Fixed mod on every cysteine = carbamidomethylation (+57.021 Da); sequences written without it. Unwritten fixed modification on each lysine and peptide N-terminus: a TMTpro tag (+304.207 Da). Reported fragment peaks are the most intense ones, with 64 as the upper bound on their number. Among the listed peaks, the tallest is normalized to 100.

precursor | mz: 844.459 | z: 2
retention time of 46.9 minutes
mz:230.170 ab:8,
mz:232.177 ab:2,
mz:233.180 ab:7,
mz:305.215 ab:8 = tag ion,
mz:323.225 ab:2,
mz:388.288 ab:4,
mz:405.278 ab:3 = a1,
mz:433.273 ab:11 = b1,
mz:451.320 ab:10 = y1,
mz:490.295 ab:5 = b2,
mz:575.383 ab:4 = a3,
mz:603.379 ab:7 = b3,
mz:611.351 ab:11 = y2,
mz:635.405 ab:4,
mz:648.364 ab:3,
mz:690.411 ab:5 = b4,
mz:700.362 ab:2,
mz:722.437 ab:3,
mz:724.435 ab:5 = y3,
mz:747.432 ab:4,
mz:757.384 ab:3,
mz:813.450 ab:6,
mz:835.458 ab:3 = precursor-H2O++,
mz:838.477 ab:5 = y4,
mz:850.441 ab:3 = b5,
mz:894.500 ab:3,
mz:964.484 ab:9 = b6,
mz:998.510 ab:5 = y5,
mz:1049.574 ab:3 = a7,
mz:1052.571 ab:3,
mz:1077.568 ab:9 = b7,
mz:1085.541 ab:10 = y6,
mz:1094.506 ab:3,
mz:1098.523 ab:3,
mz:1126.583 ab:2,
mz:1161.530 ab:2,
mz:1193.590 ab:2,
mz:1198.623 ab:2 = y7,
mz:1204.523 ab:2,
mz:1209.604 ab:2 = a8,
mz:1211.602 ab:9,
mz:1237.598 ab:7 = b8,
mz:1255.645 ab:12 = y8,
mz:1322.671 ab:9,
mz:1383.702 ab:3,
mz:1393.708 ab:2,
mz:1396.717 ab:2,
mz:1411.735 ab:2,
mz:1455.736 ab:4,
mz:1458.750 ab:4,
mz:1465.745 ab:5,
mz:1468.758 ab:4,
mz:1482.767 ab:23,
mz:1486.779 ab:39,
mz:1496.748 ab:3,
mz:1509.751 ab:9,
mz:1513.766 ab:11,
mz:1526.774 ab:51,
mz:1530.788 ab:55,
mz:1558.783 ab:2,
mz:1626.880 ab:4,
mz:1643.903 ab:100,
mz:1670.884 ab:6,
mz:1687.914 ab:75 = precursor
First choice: QGLSCNLCK
Conf.: 0.99
Modified residues: only the fixed ones
Elemental formula: C58[13C]14H124N16[15N]4O21S2
Explained intensity: 34%
Backbone bonds with an ion: 8 of 8
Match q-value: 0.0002
Observed mass: 1686.903 Da
Order taken from the database: none

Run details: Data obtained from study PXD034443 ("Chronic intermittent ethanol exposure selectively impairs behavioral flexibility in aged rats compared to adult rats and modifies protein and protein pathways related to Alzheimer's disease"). The specimen is from Rattus norvegicus. Recorded for this sample: material: hippocampus; time: aged (70 weeks old at start); tmt mix: ethanol gavage and water gavage rats; fraction: 9. The digest was prepared with trypsin. Instrument for these spectra: Q Exactive HF.